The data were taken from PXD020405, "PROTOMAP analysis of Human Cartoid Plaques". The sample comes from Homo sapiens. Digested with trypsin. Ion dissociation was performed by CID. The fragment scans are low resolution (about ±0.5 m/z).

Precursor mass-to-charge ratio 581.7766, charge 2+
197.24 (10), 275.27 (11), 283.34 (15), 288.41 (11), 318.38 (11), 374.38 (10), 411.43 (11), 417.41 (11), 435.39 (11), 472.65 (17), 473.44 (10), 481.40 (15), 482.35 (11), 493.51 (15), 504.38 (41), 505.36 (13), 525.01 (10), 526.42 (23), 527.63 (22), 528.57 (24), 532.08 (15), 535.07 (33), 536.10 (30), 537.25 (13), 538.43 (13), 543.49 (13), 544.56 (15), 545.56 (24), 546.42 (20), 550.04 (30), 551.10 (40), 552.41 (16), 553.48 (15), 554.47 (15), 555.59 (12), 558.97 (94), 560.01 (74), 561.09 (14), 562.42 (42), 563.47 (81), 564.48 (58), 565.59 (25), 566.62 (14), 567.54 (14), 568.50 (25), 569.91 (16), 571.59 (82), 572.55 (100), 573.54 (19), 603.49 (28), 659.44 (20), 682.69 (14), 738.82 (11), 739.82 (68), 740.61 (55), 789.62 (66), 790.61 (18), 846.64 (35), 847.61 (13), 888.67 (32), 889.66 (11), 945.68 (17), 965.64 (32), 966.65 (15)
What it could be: {"GC[Carbamidomethyl]VGE[Carbamidomethyl]VSVNGK": "likely, 75%", "[Carbamidomethyl]-GC[Carbamidomethyl]VGEVSVNGK": "long shot, 15%"}
Fragment annotation (best match): 318.38 (y3), 374.38 (b4), 417.41 (y4), 504.38 (y5), 505.36 (y5 iso1), 572.55 (precursor-H2O²⁺), 603.49 (y6), 659.44 (b6), 789.62 (y7), 790.61 (y7 iso1), 846.64 (y8), 847.61 (y8 iso1), 945.68 (y9)